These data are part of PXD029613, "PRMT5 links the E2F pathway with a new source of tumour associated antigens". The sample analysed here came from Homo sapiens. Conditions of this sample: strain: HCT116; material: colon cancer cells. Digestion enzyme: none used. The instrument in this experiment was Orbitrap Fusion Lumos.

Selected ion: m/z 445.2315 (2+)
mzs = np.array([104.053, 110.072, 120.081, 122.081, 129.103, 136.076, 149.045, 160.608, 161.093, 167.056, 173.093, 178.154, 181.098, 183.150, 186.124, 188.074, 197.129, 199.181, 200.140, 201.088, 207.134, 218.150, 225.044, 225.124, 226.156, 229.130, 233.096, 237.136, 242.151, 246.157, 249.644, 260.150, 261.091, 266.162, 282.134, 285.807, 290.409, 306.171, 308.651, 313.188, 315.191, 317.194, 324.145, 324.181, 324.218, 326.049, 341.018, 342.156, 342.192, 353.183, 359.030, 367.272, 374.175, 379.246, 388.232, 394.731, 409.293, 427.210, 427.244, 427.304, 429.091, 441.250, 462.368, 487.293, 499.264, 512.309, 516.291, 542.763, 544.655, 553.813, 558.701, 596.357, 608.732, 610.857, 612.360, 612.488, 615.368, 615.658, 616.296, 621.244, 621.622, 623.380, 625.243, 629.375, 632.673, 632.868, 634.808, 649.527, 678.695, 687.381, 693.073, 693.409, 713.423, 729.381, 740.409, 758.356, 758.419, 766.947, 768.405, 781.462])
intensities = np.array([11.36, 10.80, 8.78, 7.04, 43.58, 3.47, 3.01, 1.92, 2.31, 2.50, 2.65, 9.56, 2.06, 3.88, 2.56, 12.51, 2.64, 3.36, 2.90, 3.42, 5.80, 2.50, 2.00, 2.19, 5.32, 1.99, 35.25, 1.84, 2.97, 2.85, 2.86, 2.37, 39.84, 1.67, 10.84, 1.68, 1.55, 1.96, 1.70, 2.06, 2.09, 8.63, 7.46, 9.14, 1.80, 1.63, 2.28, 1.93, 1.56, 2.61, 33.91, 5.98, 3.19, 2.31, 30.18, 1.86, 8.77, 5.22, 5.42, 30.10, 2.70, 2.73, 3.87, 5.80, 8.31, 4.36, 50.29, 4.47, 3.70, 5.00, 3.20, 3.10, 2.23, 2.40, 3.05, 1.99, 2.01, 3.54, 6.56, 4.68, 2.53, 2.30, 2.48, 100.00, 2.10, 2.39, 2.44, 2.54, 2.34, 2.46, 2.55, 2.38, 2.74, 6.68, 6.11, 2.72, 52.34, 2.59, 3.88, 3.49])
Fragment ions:
629.375 → y6
758.419 → y7
516.291 → y5
261.091 → b2
233.096 → a2
388.232 → y4
104.053 → immonium M
317.194 → y3
499.264 → y5-NH3
740.409 → y7-H2O
427.244 → int(QAAR)
374.175 → b3
242.151 → int(LQ)
246.157 → y2
315.191 → y6++
313.188 → int(LQA)
229.130 → y2-NH3
Interpretation: MELQAARA (confident)
Chemical formula: C36H64N12O12S; Theoretical neutral mass: 888.4487 Da; Precursor error: -0.3 ppm; Intensity explained: 47%; Bond coverage: 6 of 7; Organism: Homo sapiens